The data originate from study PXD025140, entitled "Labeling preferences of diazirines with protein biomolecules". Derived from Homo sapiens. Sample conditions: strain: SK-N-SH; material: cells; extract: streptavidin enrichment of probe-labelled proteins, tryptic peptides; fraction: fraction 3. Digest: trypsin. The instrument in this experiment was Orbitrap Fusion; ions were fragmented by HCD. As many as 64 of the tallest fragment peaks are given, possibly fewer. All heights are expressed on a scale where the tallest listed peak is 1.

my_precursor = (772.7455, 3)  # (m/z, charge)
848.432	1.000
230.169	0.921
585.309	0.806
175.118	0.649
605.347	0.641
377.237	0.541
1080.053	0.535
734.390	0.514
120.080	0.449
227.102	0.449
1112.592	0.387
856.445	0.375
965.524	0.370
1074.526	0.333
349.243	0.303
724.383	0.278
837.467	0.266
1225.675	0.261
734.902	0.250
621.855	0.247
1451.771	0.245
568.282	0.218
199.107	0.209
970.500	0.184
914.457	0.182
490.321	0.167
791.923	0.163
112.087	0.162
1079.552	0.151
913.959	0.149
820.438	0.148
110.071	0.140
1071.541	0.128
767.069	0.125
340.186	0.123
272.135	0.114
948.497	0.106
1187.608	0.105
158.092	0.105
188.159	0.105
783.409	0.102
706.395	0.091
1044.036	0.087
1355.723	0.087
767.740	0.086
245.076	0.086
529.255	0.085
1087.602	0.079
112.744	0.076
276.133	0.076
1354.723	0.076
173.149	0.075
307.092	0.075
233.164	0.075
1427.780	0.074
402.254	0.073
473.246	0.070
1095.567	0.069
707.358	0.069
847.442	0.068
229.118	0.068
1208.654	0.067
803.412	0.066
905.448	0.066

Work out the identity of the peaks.
R-17 immonium: 112.087
F immonium: 120.080
y1-17: 158.092
y1: 175.118
int(PE-28): 199.107
int(PE): 227.102
int(ID): 229.118
whole tag: 230.169
int(DE): 245.076
y2-17: 272.135
int(FQ): 276.133
int(PEL): 340.186
a1: 349.243
b1: 377.237
b2: 490.321
y5-17: 568.282
y5: 585.309
b3: 605.347
y10^2: 621.855
a4: 706.395
y6-17: 724.383
b4: 734.390
y12^2: 734.902
precursor-17^3: 767.069
y13-17^2: 783.409
y13^2: 791.923
a5: 820.438
y7-17: 837.467
y14-18^2: 847.442
b5: 848.432
y14^2: 856.445
y15-17^2: 905.448
y15^2: 913.959
y15^2 M+1: 914.457
y8-17: 965.524
y16^2: 970.500
b7: 1074.526
y9-17: 1112.592
b8: 1187.608
y10-17: 1225.675
y11-17: 1354.723
y11-17 M+1: 1355.723
y12-17: 1451.771

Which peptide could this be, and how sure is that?
(+229.16)-FIDENPELFQLRPAQNR (very strong)

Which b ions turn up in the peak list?
b1, b2, b3, b4, b5, b7 and b8.

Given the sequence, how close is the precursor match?
Compared with the calculated m/z (772.7481), the error amounts to -3.4 ppm.

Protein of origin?
Pyruvate carboxylase, mitochondrial (PC, P11498), residues 480 to 496.